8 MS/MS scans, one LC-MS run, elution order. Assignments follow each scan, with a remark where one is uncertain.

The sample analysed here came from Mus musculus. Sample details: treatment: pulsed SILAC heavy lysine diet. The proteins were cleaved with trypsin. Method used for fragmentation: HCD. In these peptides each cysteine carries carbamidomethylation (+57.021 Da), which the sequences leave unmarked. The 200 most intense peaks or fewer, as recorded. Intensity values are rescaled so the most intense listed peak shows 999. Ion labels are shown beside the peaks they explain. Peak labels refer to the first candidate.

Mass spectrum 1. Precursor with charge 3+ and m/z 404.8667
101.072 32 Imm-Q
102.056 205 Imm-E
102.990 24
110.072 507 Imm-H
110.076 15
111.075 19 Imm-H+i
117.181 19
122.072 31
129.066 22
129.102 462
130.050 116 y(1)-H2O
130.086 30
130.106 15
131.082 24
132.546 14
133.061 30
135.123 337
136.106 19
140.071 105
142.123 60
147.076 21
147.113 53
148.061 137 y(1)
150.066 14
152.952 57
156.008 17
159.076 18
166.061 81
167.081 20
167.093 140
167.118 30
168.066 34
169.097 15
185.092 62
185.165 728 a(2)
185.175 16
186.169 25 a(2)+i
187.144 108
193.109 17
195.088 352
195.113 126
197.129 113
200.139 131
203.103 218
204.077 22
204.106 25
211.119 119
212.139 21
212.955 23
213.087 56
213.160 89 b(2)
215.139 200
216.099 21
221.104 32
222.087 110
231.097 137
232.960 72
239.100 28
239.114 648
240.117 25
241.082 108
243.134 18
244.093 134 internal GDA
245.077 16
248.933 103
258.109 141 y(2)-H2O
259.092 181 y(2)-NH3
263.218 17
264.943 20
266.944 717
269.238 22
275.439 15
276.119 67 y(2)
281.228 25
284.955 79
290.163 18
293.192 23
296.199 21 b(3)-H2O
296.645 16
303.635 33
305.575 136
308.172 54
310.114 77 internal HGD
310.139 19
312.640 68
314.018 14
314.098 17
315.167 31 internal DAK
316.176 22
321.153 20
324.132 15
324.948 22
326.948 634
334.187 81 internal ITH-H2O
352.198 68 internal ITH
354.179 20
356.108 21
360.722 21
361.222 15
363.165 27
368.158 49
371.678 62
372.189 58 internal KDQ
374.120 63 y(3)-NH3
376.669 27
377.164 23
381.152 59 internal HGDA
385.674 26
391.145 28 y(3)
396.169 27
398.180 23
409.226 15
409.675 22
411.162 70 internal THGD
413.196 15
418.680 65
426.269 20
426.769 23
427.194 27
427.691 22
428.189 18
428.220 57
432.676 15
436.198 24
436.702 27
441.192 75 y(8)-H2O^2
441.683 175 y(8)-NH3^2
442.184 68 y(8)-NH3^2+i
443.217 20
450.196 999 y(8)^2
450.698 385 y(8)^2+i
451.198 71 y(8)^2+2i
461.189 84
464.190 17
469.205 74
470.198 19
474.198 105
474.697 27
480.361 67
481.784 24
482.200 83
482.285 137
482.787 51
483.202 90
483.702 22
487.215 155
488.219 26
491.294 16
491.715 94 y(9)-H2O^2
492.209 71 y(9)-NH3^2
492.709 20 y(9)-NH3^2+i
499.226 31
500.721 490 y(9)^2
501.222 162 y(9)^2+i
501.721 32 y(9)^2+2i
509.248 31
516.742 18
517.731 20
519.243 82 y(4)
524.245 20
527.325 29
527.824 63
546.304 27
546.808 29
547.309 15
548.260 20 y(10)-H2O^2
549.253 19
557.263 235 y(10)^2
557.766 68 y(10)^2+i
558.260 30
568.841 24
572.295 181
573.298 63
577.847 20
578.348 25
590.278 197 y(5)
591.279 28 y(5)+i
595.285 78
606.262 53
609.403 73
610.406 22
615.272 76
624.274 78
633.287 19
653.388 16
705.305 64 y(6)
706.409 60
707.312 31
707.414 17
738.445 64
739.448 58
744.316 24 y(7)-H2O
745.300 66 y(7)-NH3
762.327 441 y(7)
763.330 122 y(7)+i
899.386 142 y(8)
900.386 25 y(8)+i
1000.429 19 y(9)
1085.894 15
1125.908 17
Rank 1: VITHGDAKDQE
ID confidence: secure, 99%
Modifications: none | Mass error: +0.0 ppm | Cleavages seen: 10 of 10 | Measured neutral mass: 1211.578 Da | Specificity: one end was not made by the enzyme

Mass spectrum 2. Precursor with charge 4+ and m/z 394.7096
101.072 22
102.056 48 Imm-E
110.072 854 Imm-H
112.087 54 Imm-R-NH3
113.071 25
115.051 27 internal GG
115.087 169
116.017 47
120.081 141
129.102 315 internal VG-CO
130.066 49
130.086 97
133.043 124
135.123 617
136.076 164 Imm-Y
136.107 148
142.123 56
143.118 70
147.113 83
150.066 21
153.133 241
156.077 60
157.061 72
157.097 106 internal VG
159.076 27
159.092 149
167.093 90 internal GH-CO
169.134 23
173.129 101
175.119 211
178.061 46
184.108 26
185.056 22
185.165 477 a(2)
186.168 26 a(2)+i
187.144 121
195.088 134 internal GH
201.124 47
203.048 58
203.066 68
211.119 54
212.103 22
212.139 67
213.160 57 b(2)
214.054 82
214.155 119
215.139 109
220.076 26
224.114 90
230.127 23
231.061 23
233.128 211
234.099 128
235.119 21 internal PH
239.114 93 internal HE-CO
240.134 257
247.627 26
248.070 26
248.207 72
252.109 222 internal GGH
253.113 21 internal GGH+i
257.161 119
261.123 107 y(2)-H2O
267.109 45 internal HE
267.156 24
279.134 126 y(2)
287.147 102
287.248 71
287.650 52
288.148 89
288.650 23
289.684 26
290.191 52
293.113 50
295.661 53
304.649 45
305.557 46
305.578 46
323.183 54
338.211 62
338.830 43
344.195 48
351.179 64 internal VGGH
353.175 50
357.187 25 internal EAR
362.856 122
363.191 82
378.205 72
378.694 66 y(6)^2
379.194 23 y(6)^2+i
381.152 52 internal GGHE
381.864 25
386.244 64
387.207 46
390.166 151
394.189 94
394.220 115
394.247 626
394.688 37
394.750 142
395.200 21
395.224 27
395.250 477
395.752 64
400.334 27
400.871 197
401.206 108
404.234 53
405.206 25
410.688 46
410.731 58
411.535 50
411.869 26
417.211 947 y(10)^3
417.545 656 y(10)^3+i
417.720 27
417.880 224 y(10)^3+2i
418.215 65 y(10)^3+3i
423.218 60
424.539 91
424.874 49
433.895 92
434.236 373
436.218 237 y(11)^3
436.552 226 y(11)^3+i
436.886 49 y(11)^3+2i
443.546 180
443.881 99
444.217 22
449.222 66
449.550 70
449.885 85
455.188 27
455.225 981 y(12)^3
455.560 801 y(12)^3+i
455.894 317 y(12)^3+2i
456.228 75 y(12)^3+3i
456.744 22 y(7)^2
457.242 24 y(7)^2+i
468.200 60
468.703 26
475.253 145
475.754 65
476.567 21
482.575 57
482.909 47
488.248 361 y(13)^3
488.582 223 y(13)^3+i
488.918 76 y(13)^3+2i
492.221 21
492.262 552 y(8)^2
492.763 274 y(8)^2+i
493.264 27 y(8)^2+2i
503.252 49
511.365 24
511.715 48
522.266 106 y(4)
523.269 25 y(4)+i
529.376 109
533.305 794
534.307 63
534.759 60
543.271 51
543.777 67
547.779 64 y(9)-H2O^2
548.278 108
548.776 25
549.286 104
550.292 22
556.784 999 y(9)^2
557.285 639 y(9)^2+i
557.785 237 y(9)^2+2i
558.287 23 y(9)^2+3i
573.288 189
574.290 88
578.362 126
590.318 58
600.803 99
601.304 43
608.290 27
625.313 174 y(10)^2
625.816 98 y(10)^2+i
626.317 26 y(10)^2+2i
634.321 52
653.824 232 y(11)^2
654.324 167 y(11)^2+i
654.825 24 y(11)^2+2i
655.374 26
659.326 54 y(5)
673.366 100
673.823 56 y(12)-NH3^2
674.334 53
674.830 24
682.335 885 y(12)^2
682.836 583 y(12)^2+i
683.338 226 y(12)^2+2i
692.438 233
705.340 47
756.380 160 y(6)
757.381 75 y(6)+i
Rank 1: IVGGHEARPHSRPY
ID confidence: secure, 99%
Modifications: none | Mass error: +1.7 ppm | Cleavages seen: 11 of 13 | Measured neutral mass: 1574.809 Da | Specificity: one end was not made by the enzyme

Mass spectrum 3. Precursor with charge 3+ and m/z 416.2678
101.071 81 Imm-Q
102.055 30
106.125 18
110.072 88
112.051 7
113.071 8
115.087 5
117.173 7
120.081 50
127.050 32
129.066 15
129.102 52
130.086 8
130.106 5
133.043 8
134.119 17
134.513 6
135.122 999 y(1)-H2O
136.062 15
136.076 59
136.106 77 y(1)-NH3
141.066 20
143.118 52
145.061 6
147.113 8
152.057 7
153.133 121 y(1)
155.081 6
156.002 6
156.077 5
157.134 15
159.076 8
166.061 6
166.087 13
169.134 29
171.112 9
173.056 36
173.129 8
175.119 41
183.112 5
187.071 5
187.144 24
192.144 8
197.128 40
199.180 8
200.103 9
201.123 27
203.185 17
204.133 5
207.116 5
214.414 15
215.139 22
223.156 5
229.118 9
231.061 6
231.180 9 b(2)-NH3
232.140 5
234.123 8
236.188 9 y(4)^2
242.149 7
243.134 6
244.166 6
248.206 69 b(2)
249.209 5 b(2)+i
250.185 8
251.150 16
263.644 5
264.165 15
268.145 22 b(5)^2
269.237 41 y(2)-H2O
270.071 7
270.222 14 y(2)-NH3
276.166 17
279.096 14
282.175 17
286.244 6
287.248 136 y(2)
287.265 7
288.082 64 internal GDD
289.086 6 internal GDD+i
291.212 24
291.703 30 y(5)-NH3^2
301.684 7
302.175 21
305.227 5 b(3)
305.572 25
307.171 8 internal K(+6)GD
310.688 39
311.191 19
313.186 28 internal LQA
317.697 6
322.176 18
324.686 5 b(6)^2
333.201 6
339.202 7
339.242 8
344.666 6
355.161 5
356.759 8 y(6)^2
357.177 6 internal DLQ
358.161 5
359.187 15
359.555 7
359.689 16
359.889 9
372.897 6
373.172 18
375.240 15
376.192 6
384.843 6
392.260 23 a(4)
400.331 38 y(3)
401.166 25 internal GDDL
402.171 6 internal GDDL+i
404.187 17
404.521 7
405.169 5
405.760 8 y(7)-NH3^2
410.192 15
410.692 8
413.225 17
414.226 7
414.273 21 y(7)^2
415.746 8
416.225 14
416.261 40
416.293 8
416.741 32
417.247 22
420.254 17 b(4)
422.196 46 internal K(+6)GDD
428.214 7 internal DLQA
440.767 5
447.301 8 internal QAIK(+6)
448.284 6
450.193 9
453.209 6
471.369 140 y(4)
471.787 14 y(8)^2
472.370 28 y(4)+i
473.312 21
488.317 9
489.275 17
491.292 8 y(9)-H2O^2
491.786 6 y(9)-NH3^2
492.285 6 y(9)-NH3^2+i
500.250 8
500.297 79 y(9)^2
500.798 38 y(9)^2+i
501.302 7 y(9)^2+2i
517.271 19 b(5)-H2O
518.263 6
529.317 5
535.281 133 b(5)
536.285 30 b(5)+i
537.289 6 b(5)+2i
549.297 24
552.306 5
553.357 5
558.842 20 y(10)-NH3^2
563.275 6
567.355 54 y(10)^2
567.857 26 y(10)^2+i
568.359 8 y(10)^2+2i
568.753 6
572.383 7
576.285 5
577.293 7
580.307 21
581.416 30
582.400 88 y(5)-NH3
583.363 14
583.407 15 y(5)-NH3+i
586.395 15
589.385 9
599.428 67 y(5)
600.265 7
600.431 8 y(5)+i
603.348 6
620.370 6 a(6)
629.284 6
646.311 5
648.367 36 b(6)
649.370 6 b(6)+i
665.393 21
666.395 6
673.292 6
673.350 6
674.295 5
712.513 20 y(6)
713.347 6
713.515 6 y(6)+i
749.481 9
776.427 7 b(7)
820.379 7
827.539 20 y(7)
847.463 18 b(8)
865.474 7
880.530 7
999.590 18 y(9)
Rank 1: LK(+6)GDDLQAIK(+6)K(+6)
ID confidence: secure, 99%
Modifications: a heavy SILAC label on K2, a heavy SILAC label on K10 and a heavy SILAC label on K11 | Mass error: +2.0 ppm | Cleavages seen: 10 of 10 | Measured neutral mass: 1245.782 Da

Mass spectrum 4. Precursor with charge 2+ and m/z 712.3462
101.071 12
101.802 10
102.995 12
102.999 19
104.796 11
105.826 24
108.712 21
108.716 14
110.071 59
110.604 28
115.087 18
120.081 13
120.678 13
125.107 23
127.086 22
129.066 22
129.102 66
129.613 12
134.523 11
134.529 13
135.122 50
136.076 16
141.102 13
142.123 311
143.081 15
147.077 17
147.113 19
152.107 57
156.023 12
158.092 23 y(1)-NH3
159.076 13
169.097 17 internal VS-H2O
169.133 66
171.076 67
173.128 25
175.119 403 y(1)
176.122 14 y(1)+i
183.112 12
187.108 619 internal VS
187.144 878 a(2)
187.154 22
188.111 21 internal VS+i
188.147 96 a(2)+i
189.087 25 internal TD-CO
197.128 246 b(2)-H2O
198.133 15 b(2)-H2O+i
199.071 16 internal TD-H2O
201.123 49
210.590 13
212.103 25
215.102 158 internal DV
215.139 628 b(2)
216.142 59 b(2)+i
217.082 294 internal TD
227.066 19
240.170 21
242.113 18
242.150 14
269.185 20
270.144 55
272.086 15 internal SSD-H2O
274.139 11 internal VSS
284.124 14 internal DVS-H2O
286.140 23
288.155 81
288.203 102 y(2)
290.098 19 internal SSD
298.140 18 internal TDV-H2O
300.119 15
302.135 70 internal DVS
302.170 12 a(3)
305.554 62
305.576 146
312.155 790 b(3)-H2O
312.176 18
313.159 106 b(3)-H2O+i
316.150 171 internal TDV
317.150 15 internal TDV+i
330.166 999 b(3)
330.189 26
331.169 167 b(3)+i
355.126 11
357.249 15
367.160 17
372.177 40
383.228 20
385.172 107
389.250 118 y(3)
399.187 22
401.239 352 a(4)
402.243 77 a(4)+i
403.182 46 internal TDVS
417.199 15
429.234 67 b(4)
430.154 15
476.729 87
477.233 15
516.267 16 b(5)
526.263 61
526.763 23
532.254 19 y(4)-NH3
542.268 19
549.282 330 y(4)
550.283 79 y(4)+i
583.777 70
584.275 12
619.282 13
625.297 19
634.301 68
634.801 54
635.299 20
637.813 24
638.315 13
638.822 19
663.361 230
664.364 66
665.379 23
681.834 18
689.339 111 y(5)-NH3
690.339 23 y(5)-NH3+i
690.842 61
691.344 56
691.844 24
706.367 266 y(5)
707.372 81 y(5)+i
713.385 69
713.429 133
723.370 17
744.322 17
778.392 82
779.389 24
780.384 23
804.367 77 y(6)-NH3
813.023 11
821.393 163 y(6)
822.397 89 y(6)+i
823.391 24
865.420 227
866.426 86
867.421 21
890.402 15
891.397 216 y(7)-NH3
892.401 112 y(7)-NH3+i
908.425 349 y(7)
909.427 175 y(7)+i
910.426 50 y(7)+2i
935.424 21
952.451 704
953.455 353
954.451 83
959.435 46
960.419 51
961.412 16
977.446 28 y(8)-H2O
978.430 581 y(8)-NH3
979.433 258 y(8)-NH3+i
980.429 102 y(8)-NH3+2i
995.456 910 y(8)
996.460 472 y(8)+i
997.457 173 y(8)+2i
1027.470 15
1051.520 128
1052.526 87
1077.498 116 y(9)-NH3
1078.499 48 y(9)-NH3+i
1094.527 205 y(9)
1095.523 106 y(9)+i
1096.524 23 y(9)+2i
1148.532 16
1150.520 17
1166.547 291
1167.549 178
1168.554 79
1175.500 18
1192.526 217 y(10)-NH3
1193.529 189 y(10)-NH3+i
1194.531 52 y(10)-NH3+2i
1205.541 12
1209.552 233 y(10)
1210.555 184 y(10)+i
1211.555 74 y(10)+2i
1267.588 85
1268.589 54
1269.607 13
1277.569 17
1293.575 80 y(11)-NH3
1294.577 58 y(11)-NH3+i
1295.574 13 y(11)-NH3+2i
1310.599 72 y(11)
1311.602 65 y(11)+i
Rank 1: ITDVSSDR(cit)CTIR
ID confidence: probable, 90%
Modifications: citrullination on R8 | Mass error: +0.4 ppm | Cleavages seen: 11 of 11 | Measured neutral mass: 1422.678 Da

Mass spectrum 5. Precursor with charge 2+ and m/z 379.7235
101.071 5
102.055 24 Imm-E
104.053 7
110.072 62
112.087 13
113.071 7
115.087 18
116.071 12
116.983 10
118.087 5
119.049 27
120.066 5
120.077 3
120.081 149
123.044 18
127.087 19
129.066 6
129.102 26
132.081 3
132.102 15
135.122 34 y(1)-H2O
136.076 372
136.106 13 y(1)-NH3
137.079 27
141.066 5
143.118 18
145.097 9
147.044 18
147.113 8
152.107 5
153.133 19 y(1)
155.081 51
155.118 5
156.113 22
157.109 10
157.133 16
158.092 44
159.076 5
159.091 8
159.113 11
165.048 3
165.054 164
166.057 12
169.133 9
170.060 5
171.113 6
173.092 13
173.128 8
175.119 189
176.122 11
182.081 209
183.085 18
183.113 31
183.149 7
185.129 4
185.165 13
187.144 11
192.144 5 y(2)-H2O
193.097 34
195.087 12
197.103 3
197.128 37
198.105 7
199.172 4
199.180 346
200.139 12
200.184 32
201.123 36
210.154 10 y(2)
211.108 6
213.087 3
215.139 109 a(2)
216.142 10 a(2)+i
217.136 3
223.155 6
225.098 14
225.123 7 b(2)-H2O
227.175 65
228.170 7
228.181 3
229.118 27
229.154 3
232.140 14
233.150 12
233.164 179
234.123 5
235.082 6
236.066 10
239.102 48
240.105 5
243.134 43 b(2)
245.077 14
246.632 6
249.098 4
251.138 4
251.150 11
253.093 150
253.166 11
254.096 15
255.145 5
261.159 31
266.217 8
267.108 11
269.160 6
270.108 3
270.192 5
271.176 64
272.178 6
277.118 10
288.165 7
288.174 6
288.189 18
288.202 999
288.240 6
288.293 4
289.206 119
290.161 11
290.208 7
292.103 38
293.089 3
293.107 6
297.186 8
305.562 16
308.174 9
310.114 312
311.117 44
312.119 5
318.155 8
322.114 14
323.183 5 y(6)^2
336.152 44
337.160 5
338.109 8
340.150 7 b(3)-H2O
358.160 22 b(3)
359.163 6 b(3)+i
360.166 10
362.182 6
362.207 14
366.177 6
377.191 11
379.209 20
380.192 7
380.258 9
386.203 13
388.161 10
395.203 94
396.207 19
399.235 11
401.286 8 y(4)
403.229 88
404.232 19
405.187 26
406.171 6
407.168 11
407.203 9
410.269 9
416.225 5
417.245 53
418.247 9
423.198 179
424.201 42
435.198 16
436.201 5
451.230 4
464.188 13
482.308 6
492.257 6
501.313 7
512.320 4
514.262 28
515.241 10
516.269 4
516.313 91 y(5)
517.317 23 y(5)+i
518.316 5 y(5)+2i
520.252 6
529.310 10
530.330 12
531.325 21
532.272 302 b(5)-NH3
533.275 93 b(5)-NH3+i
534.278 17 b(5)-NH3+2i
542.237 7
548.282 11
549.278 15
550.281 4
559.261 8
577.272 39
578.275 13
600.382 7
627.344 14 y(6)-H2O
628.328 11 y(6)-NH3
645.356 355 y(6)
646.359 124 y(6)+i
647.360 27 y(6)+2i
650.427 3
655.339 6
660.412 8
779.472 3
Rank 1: LEDGK(+6)GK(+6)
ID confidence: uncertain, 50%
Not ruled out: ILENAAK (outside chance, 10%)
More than one peptide fits the precursor and some of the fragments.
Measured neutral mass: 757.432 Da

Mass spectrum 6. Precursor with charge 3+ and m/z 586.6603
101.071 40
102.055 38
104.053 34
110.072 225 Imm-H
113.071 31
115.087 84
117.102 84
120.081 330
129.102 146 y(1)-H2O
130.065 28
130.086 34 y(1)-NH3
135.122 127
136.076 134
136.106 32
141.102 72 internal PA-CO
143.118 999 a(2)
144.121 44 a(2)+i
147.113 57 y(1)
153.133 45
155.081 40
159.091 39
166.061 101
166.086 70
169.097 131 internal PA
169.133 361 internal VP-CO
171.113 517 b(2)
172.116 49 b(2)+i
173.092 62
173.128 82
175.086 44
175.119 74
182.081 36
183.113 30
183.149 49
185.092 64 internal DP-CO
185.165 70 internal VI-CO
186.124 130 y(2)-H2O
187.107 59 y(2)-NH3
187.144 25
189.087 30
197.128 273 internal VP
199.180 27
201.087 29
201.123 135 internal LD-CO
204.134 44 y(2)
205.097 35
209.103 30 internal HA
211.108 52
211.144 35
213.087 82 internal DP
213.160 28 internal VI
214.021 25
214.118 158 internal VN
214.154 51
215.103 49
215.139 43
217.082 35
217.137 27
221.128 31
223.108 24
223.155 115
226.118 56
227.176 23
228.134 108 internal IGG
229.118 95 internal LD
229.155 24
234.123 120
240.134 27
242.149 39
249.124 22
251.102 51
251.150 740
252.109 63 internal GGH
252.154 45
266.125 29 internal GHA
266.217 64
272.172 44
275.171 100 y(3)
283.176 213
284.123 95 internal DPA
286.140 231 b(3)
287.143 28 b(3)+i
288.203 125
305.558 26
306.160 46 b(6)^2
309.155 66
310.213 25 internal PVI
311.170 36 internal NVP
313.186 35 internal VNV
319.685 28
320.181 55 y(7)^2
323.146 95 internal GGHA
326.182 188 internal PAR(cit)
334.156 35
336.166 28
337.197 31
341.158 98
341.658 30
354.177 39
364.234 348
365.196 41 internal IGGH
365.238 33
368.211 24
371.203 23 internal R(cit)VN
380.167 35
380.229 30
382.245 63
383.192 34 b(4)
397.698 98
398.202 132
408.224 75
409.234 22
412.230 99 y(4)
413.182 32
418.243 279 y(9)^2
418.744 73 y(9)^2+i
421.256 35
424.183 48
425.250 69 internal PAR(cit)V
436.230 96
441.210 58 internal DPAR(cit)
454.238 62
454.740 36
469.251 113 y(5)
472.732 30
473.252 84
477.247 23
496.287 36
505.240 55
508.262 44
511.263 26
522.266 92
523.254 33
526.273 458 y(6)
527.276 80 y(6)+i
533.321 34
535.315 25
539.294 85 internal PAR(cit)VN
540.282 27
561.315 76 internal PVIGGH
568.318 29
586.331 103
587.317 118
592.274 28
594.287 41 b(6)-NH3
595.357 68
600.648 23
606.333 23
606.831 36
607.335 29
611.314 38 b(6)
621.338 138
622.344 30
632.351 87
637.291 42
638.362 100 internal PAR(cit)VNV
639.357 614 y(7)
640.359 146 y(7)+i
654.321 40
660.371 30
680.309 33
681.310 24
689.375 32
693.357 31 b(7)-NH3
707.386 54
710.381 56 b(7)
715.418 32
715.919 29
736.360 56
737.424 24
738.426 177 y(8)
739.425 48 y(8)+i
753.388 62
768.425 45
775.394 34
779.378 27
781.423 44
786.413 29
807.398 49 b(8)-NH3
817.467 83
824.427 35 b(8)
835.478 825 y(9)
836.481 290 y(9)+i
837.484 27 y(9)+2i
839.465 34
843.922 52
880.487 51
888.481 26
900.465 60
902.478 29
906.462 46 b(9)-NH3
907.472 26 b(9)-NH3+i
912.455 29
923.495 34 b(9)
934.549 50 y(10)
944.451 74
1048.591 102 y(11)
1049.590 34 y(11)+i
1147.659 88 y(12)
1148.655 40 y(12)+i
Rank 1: GLDPAR(cit)VNVPVIGGHAGK
ID confidence: probable, 90%
Modifications: citrullination on R6 | Mass error: +0.4 ppm | Cleavages seen: 15 of 17 | Measured neutral mass: 1756.959 Da

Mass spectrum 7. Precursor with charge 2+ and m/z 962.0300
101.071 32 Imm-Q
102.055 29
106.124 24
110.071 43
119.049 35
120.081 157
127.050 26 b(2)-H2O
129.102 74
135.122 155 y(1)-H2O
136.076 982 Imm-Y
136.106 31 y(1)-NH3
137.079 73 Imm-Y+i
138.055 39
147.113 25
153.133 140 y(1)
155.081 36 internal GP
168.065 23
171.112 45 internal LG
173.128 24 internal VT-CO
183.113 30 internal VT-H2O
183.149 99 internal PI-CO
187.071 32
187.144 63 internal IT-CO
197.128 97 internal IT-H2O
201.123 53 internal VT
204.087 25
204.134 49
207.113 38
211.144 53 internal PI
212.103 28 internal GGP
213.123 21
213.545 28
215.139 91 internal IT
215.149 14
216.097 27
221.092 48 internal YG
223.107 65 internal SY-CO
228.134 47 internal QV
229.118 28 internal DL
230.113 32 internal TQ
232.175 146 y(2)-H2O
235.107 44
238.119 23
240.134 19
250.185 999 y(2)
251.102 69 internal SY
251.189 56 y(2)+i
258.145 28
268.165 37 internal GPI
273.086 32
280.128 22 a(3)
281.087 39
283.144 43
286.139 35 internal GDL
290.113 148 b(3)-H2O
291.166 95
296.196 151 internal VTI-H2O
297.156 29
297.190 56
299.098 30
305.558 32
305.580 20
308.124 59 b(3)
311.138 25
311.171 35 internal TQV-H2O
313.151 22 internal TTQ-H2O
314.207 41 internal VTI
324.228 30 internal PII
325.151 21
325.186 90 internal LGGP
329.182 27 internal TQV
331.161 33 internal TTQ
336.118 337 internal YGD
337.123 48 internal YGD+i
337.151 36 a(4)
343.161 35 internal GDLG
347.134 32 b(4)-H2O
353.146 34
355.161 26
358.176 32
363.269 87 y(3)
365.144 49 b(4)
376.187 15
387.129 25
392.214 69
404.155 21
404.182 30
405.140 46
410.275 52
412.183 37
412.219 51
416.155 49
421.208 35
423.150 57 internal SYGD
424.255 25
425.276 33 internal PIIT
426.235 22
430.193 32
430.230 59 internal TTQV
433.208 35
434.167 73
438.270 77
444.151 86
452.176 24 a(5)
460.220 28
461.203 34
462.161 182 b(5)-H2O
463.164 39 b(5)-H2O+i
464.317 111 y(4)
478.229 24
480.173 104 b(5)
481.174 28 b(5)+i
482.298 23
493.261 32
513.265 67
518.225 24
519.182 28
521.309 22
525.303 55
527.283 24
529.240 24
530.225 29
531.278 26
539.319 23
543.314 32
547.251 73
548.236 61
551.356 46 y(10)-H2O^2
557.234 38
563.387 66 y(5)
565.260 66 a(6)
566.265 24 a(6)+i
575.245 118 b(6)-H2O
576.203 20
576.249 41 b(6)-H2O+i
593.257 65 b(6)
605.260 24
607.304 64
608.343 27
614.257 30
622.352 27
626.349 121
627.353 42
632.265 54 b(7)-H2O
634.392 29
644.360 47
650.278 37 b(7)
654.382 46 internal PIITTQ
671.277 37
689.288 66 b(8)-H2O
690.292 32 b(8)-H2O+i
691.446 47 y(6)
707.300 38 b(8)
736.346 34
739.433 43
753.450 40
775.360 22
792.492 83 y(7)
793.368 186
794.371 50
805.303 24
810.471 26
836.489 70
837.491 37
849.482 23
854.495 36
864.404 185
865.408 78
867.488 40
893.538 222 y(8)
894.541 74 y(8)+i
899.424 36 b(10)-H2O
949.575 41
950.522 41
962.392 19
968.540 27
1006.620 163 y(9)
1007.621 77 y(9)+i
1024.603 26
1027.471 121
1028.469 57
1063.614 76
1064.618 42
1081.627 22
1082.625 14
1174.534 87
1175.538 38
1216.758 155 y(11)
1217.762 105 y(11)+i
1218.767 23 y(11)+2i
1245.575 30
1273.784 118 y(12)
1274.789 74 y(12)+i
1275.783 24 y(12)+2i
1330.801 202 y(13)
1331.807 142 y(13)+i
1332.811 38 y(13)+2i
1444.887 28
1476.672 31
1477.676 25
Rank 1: GSYGDLGGPIITTQVTIPK(+6)
ID confidence: secure, 99%
Modifications: a heavy SILAC label on K19 | Mass error: -0.1 ppm | Cleavages seen: 15 of 18 | Measured neutral mass: 1922.045 Da

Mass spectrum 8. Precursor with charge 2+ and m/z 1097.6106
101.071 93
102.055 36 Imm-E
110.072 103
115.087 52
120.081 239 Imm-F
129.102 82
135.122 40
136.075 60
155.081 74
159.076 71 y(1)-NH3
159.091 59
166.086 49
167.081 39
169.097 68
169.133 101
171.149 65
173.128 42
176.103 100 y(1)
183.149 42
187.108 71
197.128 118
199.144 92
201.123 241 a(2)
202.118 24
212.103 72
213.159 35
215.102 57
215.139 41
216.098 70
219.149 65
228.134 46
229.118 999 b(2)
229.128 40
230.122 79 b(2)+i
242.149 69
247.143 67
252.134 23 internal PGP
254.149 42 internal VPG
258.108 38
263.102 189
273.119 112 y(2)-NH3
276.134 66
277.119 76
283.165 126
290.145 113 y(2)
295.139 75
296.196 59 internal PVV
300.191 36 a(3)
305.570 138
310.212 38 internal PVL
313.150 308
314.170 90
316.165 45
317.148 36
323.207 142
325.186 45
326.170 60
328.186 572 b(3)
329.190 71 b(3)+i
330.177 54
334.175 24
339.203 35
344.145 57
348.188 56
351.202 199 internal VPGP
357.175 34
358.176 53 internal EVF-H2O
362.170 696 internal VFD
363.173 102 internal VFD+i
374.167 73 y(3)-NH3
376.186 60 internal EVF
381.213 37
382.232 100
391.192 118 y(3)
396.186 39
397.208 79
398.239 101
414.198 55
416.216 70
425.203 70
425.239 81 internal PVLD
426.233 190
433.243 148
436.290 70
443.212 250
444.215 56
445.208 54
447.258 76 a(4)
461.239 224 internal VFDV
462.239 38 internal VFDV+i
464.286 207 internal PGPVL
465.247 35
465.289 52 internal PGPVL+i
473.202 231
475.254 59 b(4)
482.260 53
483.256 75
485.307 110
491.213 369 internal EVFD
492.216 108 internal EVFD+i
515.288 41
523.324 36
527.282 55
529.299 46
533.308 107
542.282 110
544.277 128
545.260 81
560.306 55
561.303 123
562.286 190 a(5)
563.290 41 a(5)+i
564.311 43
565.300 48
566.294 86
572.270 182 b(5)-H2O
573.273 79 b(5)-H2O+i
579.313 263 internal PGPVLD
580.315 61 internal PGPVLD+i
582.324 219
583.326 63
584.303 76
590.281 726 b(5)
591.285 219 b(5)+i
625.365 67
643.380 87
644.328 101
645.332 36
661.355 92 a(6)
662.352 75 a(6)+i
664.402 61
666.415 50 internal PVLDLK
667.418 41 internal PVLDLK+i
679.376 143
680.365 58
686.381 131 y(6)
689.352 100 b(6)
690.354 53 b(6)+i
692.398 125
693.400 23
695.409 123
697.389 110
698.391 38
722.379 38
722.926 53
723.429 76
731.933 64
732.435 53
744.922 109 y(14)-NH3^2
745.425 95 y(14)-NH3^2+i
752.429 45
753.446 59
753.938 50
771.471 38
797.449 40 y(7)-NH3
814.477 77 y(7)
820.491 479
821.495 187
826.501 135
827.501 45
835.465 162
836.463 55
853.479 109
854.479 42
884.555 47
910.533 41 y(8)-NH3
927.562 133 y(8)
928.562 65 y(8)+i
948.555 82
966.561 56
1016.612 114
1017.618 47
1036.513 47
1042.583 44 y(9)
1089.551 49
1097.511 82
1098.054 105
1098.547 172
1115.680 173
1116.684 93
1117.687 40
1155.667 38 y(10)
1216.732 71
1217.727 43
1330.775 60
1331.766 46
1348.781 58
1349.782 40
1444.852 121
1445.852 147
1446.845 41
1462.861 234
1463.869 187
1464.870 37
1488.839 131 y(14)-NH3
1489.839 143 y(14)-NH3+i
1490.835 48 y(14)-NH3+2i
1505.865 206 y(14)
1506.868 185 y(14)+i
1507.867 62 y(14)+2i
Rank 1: VEVFDVPGPVLDLKPVVTNR(cit)
ID confidence: probable, 90%
Modifications: citrullination on R20 | Mass error: +1.0 ppm | Cleavages seen: 13 of 19 | Measured neutral mass: 2193.207 Da